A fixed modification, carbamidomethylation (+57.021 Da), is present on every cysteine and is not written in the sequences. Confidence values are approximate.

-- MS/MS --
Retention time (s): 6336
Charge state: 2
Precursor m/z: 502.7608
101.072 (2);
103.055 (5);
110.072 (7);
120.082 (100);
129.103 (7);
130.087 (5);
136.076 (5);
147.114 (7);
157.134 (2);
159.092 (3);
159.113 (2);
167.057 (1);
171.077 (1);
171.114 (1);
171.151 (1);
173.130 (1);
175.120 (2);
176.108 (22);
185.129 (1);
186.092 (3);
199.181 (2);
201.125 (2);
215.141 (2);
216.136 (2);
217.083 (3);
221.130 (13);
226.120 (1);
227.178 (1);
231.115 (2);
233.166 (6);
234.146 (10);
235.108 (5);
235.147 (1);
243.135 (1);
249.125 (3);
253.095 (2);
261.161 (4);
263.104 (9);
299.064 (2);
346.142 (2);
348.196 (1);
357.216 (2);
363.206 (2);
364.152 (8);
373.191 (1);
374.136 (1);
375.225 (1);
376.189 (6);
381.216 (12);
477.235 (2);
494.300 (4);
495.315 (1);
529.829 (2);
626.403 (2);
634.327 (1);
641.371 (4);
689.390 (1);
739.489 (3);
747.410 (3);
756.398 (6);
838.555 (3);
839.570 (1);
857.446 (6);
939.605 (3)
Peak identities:
imm. F 120.082
y1-H2O 129.103
y1-NH3 130.087
y1 147.114
y2-H2O 216.136
internal-TD 217.083
a2 221.130
b2-H2O 231.115
internal-FL-CO 233.166
y2 234.146
internal-FS 235.108
b2 249.125
internal-FL 261.161
internal-DF 263.104
b3-H2O 346.142
internal-LFS 348.196
y3-H2O 363.206
b3 364.152
internal-DFL 376.189
y3 381.216
internal-TDFL 477.235
y4 494.300
y5 641.371
y6 756.398
y7 857.446
Proposed sequence: FTDFLFSK
Confidence: 99%
Alternatives: n/a
Precursor error: +5.5 ppm
Intensity explained: 70%
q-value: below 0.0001

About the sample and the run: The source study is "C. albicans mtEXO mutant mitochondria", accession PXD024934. Sample organism: Candida albicans. The sample: material: isolated mitochondria; extract: FASP trypsin digest. Enzymatic digestion was performed using trypsin. MS instrument: LTQ Orbitrap Elite | fragmentation: HCD.